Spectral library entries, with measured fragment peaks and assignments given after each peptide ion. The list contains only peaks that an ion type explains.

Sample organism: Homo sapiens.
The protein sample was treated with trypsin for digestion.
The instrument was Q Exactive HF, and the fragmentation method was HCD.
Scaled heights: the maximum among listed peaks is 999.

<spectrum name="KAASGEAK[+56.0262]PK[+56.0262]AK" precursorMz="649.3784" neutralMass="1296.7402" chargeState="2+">
<masses>101.108 129.103 130.087 147.113 182.130 183.113 200.139 218.151 253.167 256.166 271.175 282.183 340.200 345.140 353.220 358.208 402.272 481.314 499.325 544.277 585.328 640.373 683.448 754.488 799.432 883.527 940.551 1027.582 1080.611 1098.620 1151.648 1169.655</masses>
<heights>118 888 58 141 63 46 161 115 79 44 126 132 65 38 96 46 51 64 999 63 77 154 166 157 285 64 227 276 73 382 74 303</heights>
<ann>"a1" "y1-H2O" "y1-NH3" "y1" "b2-H2O" "b2-NH3" "b2" "y2" "b3-H2O" "int AK[+56.0262]" "b3" "int K[+56.0262]P" "b4-H2O" "int ASGE" "int AK[+56.0262]P" "b4" "y3" "y4-H2O" "y4" "b6" "y11^2+" "parent-H2O^2+" "y5" "y6" "b8" "y7" "y8" "y9" "b10" "y10" "b11" "y11"</ann>
</spectrum>
Probability: 0.90

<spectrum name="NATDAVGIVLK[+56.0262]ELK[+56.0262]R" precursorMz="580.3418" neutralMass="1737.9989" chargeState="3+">
<masses>158.093 175.119 186.088 270.182 288.120 298.212 359.241 393.250 449.794 472.326 572.267 574.338 601.370 612.270 629.294 724.365 725.340 742.373 785.489 824.424 898.573 997.644 1167.753</masses>
<heights>435 537 211 88 145 119 238 120 70 321 85 139 906 152 130 76 102 82 891 86 999 496 300</heights>
<ann>"a2" "y1" "b2" "int VGI" "int ATD" "int LK[+56.0262]" "y2" "y5^2+" "y6^2+" "y3" "b6" "parent-H2O^3+" "y4" "b7-NH3" "b7" "b8-H2O" "b8-NH3" "b8" "y5" "b9-NH3" "y6" "y7" "y9"</ann>
</spectrum>
Probability: 0.90

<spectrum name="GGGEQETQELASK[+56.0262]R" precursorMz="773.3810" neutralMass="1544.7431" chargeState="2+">
<masses>175.119 187.072 244.093 258.108 301.116 359.244 412.151 446.272 517.309 630.396 759.435 887.494 988.543 1117.583</masses>
<heights>363 607 249 529 376 227 253 805 999 710 857 668 962 838</heights>
<ann>"y1" "int GE" "int GGE" "int EQ" "b4" "y2" "b5-NH3" "y3" "y4" "y5" "y6" "y7" "y8" "y9"</ann>
</spectrum>
Probability: 0.90

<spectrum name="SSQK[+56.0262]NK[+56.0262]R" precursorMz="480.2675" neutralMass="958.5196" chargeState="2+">
<masses>84.045 101.072 112.088 147.077 157.061 158.093 175.072 175.120 216.099 285.120 299.173 329.206 359.241 384.728 393.237 436.749 456.258 473.285 487.252 657.406 768.438 785.467</masses>
<heights>214 533 49 372 69 43 208 452 96 76 53 71 214 266 125 74 108 854 40 999 191 358</heights>
<ann>"Q-NH3 immonium" "Q immonium" "R-NH3 immonium" "a2" "b2-H2O" "y1-NH3" "b2" "y1" "int SQ" "b3-H2O" "int K[+56.0262]N" "y4^2+" "y2" "y5-NH3^2+" "y5^2+" "y6^2+" "y3-NH3" "y3" "b4" "y4" "y5-NH3" "y5"</ann>
</spectrum>
Probability: 0.90